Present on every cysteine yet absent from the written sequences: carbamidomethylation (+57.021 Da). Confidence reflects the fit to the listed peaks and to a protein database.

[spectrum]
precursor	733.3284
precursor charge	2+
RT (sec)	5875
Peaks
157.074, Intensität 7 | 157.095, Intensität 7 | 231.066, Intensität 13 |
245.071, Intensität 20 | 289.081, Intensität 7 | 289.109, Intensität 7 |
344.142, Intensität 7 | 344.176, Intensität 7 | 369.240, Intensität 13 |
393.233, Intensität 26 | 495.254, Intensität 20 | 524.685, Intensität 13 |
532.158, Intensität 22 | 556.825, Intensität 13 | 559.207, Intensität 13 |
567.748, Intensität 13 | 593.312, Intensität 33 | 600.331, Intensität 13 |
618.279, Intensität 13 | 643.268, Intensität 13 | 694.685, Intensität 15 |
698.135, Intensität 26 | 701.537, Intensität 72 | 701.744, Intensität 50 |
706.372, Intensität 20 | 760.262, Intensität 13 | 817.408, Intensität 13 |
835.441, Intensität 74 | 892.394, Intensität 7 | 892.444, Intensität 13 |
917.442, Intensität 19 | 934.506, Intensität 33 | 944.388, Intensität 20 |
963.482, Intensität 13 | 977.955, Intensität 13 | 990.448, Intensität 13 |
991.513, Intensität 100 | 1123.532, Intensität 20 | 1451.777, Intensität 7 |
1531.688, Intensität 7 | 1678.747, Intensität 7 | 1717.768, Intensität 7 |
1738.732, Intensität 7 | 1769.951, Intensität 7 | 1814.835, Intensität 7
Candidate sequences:
- DDDEGVEIAEFAR: 99%
PTMs: none
Chemical formula: C61H92N16O26
Explained intensity: 40%
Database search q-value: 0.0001
Measured neutral mass: 1464.642 Da
Peak labels: 991.51 y_9, 835.44 y_7, 593.31 y_5, 934.51 y_8, 393.23 y_3, 532.16 b_5, 944.39 b_9, 231.07 b_2, 760.26 b_7, 817.41 y_7-18

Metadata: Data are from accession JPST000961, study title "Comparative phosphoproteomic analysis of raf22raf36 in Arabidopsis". The biological material was derived from Arabidopsis thaliana. Proteolysis: trypsin. The mass spectrometer was TripleTOF 5600.